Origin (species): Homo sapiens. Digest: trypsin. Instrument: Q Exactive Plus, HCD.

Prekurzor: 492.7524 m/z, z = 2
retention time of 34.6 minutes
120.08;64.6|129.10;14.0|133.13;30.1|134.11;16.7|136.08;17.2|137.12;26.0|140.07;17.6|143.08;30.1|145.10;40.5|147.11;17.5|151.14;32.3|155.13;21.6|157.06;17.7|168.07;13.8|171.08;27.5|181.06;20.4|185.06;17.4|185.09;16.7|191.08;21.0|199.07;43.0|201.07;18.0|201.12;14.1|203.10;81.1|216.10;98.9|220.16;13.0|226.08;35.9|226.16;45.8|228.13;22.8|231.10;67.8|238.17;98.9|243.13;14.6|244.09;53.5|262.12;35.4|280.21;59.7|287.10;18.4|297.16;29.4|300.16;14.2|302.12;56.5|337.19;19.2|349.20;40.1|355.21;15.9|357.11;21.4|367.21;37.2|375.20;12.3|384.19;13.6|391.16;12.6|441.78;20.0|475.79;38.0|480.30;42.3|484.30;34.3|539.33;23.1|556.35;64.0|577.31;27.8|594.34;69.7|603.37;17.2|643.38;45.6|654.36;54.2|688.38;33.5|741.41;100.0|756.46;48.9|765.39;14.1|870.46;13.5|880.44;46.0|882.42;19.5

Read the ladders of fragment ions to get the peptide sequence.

Since the precursor at m/z 492.7524 has charge 2+, its neutral mass is 983.490 Da.

y-ion ladder, read starting at the C-terminus, from H2O plus a proton (19.018):
y1 151.14: +132.12 = K(+4.03)
y2 238.17: +87.03 = S
y3 367.21: +129.04 = E
y4 480.30: +113.09 = L/I
y5 594.34: +114.04 = N
y6 741.41: +147.07 = F
y7 870.46: +129.05 = E
MH+ minus the last y ion: 114.04 = N

b series, N-terminal end first, starting from the mass of a proton (1.007):
b2 244.09: +243.08 = a gap (could be D + Q, or E + N, or G + W, in either order)
b3 391.16: +147.07 = F

The matched peptide reads NEFNLESK[Label:2H(4)] and has a calculated mass of 983.486 Da. The steps do not tell L from I, so the letters chosen there are not shown by the ladders.

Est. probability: 99%
Annotation:
mz,ion
151.14,y1
238.17,y2
367.21,y3
480.30,y4
594.34,y5
741.41,y6
870.46,y7
244.09,b2
391.16,b3
133.13,y1-H2O
134.11,y1-NH3
220.16,y2-H2O
349.20,y3-H2O
577.31,y5-NH3
226.08,b2-H2O
216.10,a2
375.20,internal FNL
120.08,Imm-F